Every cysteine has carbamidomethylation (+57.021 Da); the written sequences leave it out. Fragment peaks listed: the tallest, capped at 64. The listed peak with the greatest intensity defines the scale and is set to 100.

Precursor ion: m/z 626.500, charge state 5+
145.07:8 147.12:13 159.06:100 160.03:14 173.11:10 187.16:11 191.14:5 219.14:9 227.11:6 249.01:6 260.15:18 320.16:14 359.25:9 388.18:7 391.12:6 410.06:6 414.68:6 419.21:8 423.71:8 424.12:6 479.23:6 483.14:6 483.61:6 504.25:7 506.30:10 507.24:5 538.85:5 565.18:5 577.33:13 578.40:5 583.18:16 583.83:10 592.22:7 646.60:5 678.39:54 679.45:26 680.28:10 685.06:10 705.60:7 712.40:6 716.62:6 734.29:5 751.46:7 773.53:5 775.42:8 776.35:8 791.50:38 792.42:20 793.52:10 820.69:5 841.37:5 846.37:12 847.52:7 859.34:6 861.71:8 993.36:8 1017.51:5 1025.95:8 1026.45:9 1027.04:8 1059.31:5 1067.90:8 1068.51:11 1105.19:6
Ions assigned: 147.12 y1 | 260.15 y2 | 359.25 y3 | 506.30 y4 | 577.33 y5 | 678.39 y6 | 791.50 y7 | 1068.51 y19^2 | 191.14 b3^2 | 775.42 b7 | 388.18 b7^2 | 846.37 b8 | 423.71 b8^2 | 993.36 b9 | 583.18 b11^2 | 1025.95 b19^2 | 773.53 y7-18 | 159.06 imm(W) | 578.40 y5 iso1 | 679.45 y6 iso1 | 792.42 y7 iso1 | 847.52 b8 iso1
Proposed peptides:
* HKDGSYSAFGDQN[+0.9840]GEREGNTWLTAFVLK (tentative)
* HKDGSYSAFGDQNGEREGN[+0.9840]TWLTAFVLK (doubtful)

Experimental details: Source species: Mus musculus. Enzymatic digestion was performed using trypsin. Fragment masses are of low resolution, good to about 0.5 m/z.